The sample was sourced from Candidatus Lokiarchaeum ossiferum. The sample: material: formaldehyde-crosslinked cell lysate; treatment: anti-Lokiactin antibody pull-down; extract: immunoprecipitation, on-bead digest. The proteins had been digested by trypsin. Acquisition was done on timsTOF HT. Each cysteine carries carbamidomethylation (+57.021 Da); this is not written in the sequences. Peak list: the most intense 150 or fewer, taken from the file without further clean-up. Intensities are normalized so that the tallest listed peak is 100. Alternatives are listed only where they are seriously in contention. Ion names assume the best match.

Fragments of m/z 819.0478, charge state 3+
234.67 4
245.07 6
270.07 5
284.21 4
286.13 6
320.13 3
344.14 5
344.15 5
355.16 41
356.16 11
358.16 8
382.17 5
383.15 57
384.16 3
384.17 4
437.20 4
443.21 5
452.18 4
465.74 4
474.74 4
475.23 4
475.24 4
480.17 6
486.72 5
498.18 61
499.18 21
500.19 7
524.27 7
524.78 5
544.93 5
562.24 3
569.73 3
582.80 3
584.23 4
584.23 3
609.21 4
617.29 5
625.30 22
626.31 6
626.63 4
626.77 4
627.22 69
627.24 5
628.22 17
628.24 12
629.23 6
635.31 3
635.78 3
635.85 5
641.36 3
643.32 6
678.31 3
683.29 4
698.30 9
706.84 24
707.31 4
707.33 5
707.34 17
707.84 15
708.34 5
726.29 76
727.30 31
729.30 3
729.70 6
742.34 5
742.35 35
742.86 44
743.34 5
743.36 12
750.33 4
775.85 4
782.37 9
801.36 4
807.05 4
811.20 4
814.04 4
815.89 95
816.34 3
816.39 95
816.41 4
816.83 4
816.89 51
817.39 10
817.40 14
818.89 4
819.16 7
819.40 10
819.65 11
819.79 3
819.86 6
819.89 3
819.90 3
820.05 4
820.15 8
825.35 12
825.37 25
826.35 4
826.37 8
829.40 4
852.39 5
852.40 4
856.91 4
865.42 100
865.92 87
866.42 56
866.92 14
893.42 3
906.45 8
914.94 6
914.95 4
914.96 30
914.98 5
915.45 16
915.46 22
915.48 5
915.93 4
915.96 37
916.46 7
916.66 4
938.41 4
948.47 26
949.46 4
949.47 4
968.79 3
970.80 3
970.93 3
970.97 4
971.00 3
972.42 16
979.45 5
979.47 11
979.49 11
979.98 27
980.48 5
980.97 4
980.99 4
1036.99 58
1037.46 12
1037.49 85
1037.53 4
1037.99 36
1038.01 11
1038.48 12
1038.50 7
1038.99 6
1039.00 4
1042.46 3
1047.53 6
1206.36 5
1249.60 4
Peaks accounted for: [(643.32, "y5+"), (948.47, "y8+"), (474.74, "y8++"), (1047.53, "y9+"), (524.27, "y9++"), (1249.60, "y11+"), (625.30, "y11++"), (706.84, "y12++"), (742.35, "y13++"), (815.89, "y14++"), (865.42, "y15++"), (914.96, "y16++"), (979.47, "y17++"), (1036.99, "y18++"), (383.15, "b4+"), (498.18, "b5+"), (627.22, "b6+"), (726.29, "b7+"), (825.37, "b8+"), (972.42, "b9+"), (465.74, "y8-H2O++"), (856.91, "y15-NH3++"), (906.45, "y16-NH3++"), (970.97, "y17-NH3++"), (480.17, "b5-H2O+"), (609.21, "b6-H2O+"), (355.16, "a4+"), (698.30, "a7+"), (358.16, "internal-IDE"), (382.17, "internal-FAY"), (443.21, "internal-DEVV"), (356.16, "a4+ 13C"), (384.16, "b4+ 13C"), (475.24, "y8++ 13C"), (499.18, "b5+ 13C"), (500.19, "b5+ 13C2"), (707.34, "y12++ 13C"), (707.84, "y12++ 13C2"), (708.34, "y12++ 13C3"), (727.30, "b7+ 13C"), (742.86, "y13++ 13C"), (743.36, "y13++ 13C2"), (816.39, "y14++ 13C"), (816.89, "y14++ 13C2"), (817.39, "y14++ 13C3"), (826.37, "b8+ 13C"), (865.92, "y15++ 13C"), (866.42, "y15++ 13C2"), (866.92, "y15++ 13C3"), (915.46, "y16++ 13C"), (915.96, "y16++ 13C2"), (916.46, "y16++ 13C3"), (949.47, "y8+ 13C"), (1037.49, "y18++ 13C"), (1037.99, "y18++ 13C2"), (1038.48, "y18++ 13C3")]
Interpretation: DN[-17.0265]GIDEVVFAYSDVPHAEVMHK
Probability correct: 0.70
Could also be: n/a